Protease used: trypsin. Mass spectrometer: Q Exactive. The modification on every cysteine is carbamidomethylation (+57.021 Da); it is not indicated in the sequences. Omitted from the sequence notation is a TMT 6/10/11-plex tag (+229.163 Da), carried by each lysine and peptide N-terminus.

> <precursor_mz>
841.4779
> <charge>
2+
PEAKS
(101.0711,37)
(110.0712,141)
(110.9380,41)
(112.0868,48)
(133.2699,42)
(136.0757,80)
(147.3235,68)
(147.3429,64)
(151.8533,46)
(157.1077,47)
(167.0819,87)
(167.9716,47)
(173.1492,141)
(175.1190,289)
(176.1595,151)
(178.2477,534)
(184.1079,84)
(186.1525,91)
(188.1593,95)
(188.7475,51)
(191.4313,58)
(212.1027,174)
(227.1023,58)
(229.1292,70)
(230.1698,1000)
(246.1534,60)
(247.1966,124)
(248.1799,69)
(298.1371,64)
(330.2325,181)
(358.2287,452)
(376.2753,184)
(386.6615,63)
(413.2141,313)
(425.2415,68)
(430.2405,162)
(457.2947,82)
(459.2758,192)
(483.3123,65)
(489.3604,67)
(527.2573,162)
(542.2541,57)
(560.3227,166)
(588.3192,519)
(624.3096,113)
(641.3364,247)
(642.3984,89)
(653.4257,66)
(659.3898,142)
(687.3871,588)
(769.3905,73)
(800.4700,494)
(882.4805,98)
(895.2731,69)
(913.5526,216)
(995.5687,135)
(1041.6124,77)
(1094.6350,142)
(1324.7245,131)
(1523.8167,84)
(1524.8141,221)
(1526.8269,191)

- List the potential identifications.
  QTEVLLQPNPSAR
P(correct): 99%
Alternatives: none close

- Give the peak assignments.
  101.0711 = Imm-Q | 112.0868 = Imm-R-NH3 | 157.1077 = y_1-H2O | 175.1190 = y_1 | 184.1079 = internal PN-CO | 212.1027 = internal PN | 229.1292 = y_2-NH3 | 230.1698 = tag ion | 246.1534 = y_2 | 330.2325 = a_1 | 358.2287 = b_1 | 413.2141 = y_4-NH3 | 430.2405 = y_4 | 459.2758 = b_2 | 527.2573 = y_5-NH3 | 560.3227 = a_3 | 588.3192 = b_3 | 624.3096 = y_6-NH3 | 641.3364 = y_6 | 659.3898 = a_4 | 687.3871 = b_4 | 769.3905 = y_7 | 800.4700 = b_5 | 882.4805 = y_8 | 913.5526 = b_6 | 995.5687 = y_9 | 1041.6124 = b_7 | 1094.6350 = y_10 | 1324.7245 = y_12

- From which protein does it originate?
  Endophilin-B2 (SH3GLB2, Q9NR46), residues 59 to 71.

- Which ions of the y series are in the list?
  y1, y2, y4, y6, y7, y8, y9, y10 and y12.

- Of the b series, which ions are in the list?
  b1, b2, b3, b4, b5, b6 and b7.